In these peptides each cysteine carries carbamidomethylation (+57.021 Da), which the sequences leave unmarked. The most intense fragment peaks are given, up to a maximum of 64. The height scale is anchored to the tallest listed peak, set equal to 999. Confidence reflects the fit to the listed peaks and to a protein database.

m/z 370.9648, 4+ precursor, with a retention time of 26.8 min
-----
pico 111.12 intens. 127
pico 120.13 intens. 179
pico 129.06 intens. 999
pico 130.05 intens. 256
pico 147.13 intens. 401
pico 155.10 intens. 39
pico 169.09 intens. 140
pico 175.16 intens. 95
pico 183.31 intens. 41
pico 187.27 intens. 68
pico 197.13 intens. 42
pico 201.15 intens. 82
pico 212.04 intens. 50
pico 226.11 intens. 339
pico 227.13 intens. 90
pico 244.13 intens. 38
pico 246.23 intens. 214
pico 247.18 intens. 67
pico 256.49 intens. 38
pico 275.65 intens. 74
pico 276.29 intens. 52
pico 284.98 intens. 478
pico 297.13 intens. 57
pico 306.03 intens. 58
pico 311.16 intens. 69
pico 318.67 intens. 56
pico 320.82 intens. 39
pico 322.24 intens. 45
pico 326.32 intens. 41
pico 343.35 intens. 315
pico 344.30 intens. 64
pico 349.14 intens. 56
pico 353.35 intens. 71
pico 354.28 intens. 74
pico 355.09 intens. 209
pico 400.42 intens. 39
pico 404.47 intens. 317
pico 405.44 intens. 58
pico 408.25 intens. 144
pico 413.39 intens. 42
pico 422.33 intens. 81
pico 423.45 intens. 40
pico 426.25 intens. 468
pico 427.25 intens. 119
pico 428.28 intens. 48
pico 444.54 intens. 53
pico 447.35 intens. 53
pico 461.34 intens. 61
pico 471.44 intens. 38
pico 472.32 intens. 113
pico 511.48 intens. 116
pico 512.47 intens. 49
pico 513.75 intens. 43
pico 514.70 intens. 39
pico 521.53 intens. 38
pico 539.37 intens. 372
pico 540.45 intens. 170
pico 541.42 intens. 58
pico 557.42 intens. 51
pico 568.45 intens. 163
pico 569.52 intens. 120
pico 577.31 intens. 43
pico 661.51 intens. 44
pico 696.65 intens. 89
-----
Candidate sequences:
* EAKDLVEGAPKPVK (prob. 99%)
Mods: none; Chemical formula: C66H113N17O21; Error: +0.3 ppm; Share of listed intensity explained: 50%; Cleavages seen: 7 of 13; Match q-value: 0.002; Protein: Large ribosomal subunit protein bL12 (rplL, A9W8N7); Organism: Methylorubrum extorquens; Measured neutral mass: 1479.830 Da
Ions assigned: y(1) +K at 147.13, y(2) +V at 246.23, y(3) +P at 343.35, y(4) +K at 471.44, y(5) +P at 568.45, y(5)(2+) at 284.98, b(2) +EA at 201.15, b(5) +KDL at 557.42, y(1)-H2O at 129.06, y(8)-H2O(2+) at 404.47, b(4)-H2O at 426.25, b(5)-H2O at 539.37, b(5)-H2O+i at 540.45

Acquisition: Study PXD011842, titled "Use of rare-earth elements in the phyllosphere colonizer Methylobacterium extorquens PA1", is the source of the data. Biological source: Methylorubrum extorquens PA1. Experimental condition: strain: PA1; material: bacterial cells. The protease here was trypsin. Instrument and fragmentation method: Orbitrap Fusion, HCD. Fragment m/z values are accurate only to about 0.5.